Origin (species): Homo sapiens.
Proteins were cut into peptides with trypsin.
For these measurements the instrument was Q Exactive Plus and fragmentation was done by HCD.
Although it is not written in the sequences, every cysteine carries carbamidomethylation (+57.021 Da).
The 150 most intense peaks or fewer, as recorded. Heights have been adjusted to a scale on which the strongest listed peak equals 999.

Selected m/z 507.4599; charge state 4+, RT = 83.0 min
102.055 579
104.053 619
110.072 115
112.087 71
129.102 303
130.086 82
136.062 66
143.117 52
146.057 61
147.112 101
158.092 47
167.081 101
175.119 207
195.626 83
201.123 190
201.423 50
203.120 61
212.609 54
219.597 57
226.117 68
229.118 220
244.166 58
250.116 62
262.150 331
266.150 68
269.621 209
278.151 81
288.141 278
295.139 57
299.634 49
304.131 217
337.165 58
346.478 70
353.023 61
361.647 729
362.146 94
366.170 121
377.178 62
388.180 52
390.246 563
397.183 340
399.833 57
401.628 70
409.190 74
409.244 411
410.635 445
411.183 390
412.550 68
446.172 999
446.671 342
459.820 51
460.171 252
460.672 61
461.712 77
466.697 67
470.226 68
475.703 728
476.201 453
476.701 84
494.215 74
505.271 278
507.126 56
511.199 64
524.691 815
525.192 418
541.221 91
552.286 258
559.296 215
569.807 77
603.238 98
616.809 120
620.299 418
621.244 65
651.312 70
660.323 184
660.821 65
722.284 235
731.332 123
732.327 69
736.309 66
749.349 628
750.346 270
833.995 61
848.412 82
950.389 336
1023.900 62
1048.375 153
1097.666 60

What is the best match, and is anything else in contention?
HREDS(+79.97)DVEMVEDDSRK (99%)

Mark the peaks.
immonium E at 102.06 | immonium M at 104.05 | immonium H at 110.07 | immonium R-NH3 at 112.09 | y1-H2O at 129.10 | y1-NH3 at 130.09 | y1 at 147.11 | y3²⁺ at 195.63 | int(VE-CO) at 201.12 | int(VE) at 229.12 | b4²⁺ at 269.62 | b5-H3PO4²⁺ at 304.13 | b6-H3PO4²⁺ at 361.65 | b6-H3PO4²⁺ iso1 at 362.15 | y6-H2O²⁺ at 366.17 | y3 at 390.25 | b6-H2O²⁺ at 401.63 | b6²⁺ at 410.64 | b7-H3PO4²⁺ at 411.18 | b7²⁺ at 460.17 | b7²⁺ iso1 at 460.67 | b8-H3PO4²⁺ at 475.70 | b8-H3PO4²⁺ iso1 at 476.20 | b8-H3PO4²⁺ iso2 at 476.70 | y4 at 505.27 | b8²⁺ at 524.69 | b8²⁺ iso1 at 525.19 | b9-H3PO4²⁺ at 541.22 | y5 at 620.30 | b6-H3PO4 at 722.28 | y6-H2O at 731.33 | y6 at 749.35 | y6 iso1 at 750.35 | y7 at 848.41 | b8-H3PO4 at 950.39 | b8 at 1048.38

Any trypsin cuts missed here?
Missed cleavages: 2; C-terminal to R2 and R15.

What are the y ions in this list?
y1, y3, y4, y5, y6 and y7.